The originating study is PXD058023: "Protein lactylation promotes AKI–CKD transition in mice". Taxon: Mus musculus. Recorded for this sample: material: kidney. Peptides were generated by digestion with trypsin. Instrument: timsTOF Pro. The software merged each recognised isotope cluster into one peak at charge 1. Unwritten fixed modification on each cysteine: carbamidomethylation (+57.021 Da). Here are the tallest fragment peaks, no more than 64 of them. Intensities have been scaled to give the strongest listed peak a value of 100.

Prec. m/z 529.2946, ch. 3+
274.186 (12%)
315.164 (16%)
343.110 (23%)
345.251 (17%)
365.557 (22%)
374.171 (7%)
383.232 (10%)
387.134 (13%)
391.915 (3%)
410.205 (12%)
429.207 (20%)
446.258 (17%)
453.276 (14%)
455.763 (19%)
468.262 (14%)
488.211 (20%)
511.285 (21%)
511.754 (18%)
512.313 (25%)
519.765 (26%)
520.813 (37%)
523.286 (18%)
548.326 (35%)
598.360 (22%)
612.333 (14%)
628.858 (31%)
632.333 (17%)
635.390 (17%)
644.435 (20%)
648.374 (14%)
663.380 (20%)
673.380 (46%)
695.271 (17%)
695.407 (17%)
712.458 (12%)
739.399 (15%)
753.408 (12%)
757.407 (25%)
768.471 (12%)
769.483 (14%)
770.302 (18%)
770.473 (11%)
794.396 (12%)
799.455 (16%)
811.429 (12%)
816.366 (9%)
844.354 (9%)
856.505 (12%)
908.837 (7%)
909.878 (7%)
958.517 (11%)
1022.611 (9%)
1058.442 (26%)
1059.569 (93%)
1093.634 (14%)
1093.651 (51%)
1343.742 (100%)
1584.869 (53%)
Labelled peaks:
y2: 274.186
y4: 468.262
y6: 695.407
y8: 1022.611
y9: 1093.651
y10^2+: 628.858
y11: 1343.742
y11-H2O^2+: 663.380
precursor-H2O^3+: 523.286
Peptide candidates: {"EISYAIK[+86.0368]NIHGVR": 0.90}
Mods: hydroxyisobutyrylation on K7
Mass error: -0.3 ppm
Explained intensity: 22%
Backbone bonds with an ion: 7 of 12
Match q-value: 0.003
Protein match: Dynamin-2 (Dnm2, P39054)
Location: 387-399
Species: Mus musculus
Measured neutral mass: 1584.862 Da
Residues whose order the peaks leave open: E1-I2, I6-K7, N8-I9, H10-G11, V12-R13